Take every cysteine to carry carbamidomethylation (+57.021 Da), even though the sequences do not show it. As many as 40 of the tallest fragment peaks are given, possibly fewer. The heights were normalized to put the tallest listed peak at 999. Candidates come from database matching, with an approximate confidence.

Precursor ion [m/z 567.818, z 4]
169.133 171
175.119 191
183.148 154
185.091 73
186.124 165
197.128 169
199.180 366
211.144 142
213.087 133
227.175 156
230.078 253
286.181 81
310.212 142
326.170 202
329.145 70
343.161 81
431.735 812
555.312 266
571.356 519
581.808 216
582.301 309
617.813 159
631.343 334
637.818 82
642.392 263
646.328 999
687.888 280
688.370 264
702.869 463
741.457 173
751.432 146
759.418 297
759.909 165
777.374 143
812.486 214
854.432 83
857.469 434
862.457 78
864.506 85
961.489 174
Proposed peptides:
1. LIDNVPVLLGASVDHPARPER, probability 90%
Formula: C100H166N30O30 | Backbone bonds with an ion: 9 of 20 | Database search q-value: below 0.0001 | Protein: Pantothenate synthetase (panC, A0A9R0P708) | Protein's organism: Amycolatopsis mediterranei | Measured neutral mass: 2267.243 Da
Fragment matches: y1 (175.12); y7 (862.46); y7++ (431.74); y10++ (582.30); y11++ (617.81); y12++ (646.33); y13++ (702.87); y14++ (759.42); y16++ (857.47); b2 (227.18); b5 (555.31); b7 (751.43); b8 (864.51); y12-NH3++ (637.82); a2 (199.18); int(VP-CO) (169.13); int(VP) (197.13); int(DN) (230.08); int(PVL) (310.21); int(DNV) (329.15); int(IDN) (343.16)

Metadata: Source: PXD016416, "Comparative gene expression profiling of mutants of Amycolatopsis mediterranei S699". Taxonomy: Amycolatopsis mediterranei S699. The sample: material: cells. Digest: trypsin. Data were collected on Q Exactive.